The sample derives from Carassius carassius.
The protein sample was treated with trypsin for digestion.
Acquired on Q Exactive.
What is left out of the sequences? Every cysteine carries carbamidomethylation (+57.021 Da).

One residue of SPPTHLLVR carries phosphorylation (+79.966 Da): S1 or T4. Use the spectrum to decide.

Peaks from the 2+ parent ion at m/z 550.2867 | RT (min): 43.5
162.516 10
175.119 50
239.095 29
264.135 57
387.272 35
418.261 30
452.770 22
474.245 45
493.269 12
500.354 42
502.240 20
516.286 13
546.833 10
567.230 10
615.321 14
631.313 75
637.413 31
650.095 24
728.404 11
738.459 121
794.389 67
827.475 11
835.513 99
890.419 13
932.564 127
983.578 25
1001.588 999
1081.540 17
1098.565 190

The modification sits at S1, so the peptide is S[Phospho]PPTHLLVR. The observation of y6+ at 738.459, y7+ at 835.513 and y8+ at 932.564 is consistent with S1 and inconsistent with T4.

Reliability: 99%
Fragment annotation: 175.119 y1+, 387.272 y3+, 500.354 y4+, 637.413 y5+, 738.459 y6+, 835.513 y7+, 418.261 y7++, 932.564 y8+, 264.135 b3-H3PO4+, 502.240 b5-H3PO4+, 615.321 b6-H3PO4+, 728.404 b7-H3PO4+, 827.475 b8-H3PO4+